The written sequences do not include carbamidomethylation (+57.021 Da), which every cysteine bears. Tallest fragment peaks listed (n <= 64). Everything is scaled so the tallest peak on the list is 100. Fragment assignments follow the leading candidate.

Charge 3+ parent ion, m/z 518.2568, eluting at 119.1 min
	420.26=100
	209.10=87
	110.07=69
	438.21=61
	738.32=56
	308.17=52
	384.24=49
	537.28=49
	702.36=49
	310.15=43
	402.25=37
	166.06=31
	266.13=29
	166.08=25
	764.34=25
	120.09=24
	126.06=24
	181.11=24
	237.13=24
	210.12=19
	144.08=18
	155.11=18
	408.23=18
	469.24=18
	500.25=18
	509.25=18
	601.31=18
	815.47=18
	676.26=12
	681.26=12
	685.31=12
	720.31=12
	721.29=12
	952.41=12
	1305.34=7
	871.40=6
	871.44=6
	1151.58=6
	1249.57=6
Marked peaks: 110.07: immonium H, 181.11: a2, 209.10: b2, 310.15: internal TAH, 408.23: y7++, 438.21: internal HVSN, 509.25: b5, 601.31: y5, 702.36: y6, 720.31: b7-H2O, 721.29: b7-NH3, 738.32: b7
Assignment: AHVSNNDITAHQVF
Certainty: 90%
Mods: none
Theoretical neutral mass: 1551.7430 Da
Share of listed intensity explained: 41%
Precursor neutral mass: 1551.749 Da
Specificity: one end was not made by the enzyme

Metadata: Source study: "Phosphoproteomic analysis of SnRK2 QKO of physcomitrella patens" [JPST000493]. Experimental condition: organism: Physcomitrella patens. Proteins were digested with trypsin. Analysis was carried out on TripleTOF 5600.